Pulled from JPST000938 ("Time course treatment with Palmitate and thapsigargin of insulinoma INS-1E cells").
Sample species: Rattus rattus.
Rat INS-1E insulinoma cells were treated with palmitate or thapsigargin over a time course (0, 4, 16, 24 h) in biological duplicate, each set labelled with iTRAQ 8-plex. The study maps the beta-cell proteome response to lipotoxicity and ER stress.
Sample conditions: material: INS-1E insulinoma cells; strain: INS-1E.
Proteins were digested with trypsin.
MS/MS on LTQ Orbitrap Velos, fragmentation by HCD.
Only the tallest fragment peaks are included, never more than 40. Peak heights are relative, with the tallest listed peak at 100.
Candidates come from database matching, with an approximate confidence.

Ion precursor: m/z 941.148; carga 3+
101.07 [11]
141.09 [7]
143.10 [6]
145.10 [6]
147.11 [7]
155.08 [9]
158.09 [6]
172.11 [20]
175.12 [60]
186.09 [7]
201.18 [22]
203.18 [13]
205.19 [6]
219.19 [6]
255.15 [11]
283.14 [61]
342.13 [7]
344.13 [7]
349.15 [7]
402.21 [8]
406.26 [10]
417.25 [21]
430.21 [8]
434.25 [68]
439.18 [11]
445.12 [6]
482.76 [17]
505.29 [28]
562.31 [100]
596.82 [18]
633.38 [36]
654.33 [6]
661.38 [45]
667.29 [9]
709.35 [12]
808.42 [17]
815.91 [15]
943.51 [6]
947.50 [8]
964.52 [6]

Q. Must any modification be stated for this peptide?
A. Yes. Modification list: an iTRAQ 8-plex tag on the N-terminus.

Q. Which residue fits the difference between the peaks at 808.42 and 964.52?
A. The gap comes to 156.10. The residue that fits is arginine (R), residue mass 156.10.

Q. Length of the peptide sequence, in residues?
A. Length: 22 residues.

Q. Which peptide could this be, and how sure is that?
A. [iTRAQ8plex]-EAGVPGQFTPPEDLDRVYELER
Conf.: secure, 99%

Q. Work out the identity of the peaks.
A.
101.07 Imm-Q
155.08 int(PG)
158.09 y(1)-NH3
175.12 y(1)
186.09 int(GQ)
283.14 int(PGQ)
342.13 int(PED)
406.26 a(1)
417.25 y(3)
430.21 int(PGQF)
434.25 b(1)
439.18 int(PPED)
482.76 y(7) 2+
505.29 b(2)
562.31 b(3)
596.82 y(9) 2+
633.38 a(4)
654.33 y(10) 2+
661.38 b(4)
667.29 int(PPEDLD)
709.35 y(5)
808.42 y(6)
815.91 y(13) 2+
943.51 b(7)
947.50 y(7)-NH3
964.52 y(7)

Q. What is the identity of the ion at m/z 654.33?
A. The peak at m/z 654.33 belongs to y(10) 2+, i.e. the last 10 residues (DLDRVYELER), charge 2+.

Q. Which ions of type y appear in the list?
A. y1, y3, y5, y6, y7, y9, y10 and y13.

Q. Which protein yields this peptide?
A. 2-(3-amino-3-carboxypropyl)histidine synthase subunit 2 (Dph2, Q568Y2, Rattus norvegicus), residues 16 to 37.